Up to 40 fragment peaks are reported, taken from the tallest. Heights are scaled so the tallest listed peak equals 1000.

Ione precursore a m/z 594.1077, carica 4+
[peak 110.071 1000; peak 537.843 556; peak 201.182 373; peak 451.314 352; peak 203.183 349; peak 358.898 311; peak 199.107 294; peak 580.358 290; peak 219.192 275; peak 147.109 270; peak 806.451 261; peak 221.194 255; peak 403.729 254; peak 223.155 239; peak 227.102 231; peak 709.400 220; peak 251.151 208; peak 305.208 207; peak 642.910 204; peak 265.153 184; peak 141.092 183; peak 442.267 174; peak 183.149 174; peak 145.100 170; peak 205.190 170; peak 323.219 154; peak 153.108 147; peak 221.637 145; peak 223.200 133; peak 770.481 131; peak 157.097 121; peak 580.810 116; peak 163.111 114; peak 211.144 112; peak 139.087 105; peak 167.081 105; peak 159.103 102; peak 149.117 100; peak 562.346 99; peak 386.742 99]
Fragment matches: 110.071: imm(H) | 537.843: b4++ | 451.314: y1+ | 358.898: b4+++ | 199.107: internal PE-CO | 580.358: y2+ | 806.451: y4+ | 403.729: y4++ | 227.102: internal PE | 709.400: y3+ | 305.208: cleaved tag | 642.910: b6++ | 265.153: b2++ | 442.267: b1+ | 183.149: internal PL-CO | 221.637: b1++ | 211.144: internal PL | 562.346: y2-H2O+
Interpretation: [iTRAQ8plex]-HSLK[iTRAQ8plex]PLPSVPEEK[iTRAQ8plex]
Match probability: 99%
Not ruled out: nothing close
PTMs: an iTRAQ 8-plex tag on the N-terminus, an iTRAQ 8-plex tag on K4 and an iTRAQ 8-plex tag on K13 | Precursor mass error: -7.5 ppm | Matched intensity: 56% | Bond coverage: 8 of 12 | Order not fixed by the main ion series: L3-K4, P5-L6, P7-V9

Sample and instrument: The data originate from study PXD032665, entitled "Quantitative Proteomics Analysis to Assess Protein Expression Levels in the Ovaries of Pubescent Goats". The sample originates from Capra hircus. Recorded for this sample: strain: Anhui white goat; material: ovary; itraq mix: prepubertal and pubertal ovaries. Digestion enzyme: trypsin. The measurements were made on Q Exactive HF.